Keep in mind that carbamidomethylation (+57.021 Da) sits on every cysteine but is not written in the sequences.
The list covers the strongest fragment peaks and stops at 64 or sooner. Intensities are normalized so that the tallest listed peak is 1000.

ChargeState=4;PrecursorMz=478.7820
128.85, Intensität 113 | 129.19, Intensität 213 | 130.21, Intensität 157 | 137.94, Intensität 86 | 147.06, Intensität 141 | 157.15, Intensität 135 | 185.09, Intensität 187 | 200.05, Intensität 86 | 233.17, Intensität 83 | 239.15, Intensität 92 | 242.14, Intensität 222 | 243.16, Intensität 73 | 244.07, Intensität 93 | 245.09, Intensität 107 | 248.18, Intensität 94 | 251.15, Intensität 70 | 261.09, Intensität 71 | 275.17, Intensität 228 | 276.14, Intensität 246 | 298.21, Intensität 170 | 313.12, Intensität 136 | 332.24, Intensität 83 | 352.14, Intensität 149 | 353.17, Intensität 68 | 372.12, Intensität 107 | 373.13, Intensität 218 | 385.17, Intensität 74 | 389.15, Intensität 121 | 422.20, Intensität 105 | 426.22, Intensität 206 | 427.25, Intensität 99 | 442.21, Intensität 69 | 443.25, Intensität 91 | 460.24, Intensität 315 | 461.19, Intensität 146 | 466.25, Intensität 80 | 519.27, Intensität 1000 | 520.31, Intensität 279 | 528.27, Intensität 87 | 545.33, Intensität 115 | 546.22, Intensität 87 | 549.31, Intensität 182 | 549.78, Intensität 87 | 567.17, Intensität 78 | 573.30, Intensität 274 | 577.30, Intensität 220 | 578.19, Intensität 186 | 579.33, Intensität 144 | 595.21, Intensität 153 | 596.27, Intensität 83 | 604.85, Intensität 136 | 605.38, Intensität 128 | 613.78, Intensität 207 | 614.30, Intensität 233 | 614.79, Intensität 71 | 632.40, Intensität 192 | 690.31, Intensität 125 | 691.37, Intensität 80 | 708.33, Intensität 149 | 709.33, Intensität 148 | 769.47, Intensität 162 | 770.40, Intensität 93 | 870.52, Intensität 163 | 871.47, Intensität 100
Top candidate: IAIQFLENLTHIPFKK
Reliability: 99%
Mods: none
Calculated mass: 1911.0982 Da
Mass error: +0.4 ppm
Bonds covered: 13 of 15
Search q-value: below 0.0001
Protein match: Flavin reductase-like, FMN-binding (Tery_0302, Q119P3)
Position in protein: 118-133
Species: Trichodesmium erythraeum
Precursor neutral mass: 1911.099 Da
Assignments:
m/z 147.06: y1
m/z 157.15: a2
m/z 185.09: b2
m/z 275.17: y2
m/z 298.21: b3
m/z 385.17: y6(2+)
m/z 422.20: y3
m/z 426.22: b4
m/z 519.27: y4
m/z 520.31: y4+i
m/z 545.33: a5
m/z 549.31: y9(2+)
m/z 573.30: b5
m/z 613.78: y10(2+)
m/z 632.40: y5
m/z 769.47: y6
m/z 770.40: y6+i
m/z 870.52: y7
m/z 871.47: y7+i

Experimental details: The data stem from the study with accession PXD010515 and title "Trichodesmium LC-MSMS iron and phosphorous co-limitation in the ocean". Organism of origin: Trichodesmium erythraeum IMS101. Proteins extracted, embedded in polyacrylamide tube gel, reduced, alkylated, trypsin digested, peptides extracted; label-free LC-MS/MS on Orbitrap Fusion. The sample: strain: IMS101. Protease: trypsin. What were the spectra measured on? Orbitrap Fusion. Fragment tolerance: 0.5 m/z.